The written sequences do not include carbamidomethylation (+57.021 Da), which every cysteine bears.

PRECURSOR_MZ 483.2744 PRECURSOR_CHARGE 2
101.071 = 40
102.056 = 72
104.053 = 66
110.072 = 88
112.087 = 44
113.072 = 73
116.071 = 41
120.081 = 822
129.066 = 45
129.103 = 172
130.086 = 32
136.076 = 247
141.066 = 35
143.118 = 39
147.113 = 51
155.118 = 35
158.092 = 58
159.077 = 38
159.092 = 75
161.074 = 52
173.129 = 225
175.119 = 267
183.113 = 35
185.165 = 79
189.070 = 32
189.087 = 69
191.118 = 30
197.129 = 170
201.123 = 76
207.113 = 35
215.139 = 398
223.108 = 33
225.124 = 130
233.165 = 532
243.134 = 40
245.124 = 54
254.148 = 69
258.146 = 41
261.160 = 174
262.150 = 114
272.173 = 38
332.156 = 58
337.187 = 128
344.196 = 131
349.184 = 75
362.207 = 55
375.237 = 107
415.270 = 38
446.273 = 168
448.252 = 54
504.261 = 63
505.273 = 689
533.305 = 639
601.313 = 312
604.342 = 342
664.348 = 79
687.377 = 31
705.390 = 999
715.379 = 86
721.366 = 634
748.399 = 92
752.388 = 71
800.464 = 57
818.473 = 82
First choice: FLTVGVSSR
Probability correct: 99%
Mods: none
Mass error: +0.1 ppm
Explained intensity: 57%
Bonds covered: 8 of 8
Organism: Trypanosoma brucei
Annotation:
y7	705.390
imm(F)	120.081
y5	505.273
a2	233.165
int. LT	215.139
y6	604.342
y1	175.119
int. TV-CO	173.129
b2	261.160
int. LT-H2O	197.129
b3-H2O	344.196
y2	262.150
y8	818.473
int. TV	201.123
y3	349.184
y3-NH3	332.156
y1-NH3	158.092
y8-H2O	800.464
b3	362.207
y2-NH3	245.124
y4	448.252
imm(R-NH3)	112.087
int. TVG	258.146
int. TV-H2O	183.113
y7-H2O	687.377

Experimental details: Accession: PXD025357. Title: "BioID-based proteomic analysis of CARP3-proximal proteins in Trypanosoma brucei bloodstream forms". Source species: Trypanosoma brucei. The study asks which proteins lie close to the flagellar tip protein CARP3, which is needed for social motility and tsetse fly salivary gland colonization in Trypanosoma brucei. Recorded for this sample: material: cells; time: bloodstream form. The digestion used trypsin. The mass spectrometer used for acquisition was Q Exactive. Note that fragments of known charge are reported as if singly charged.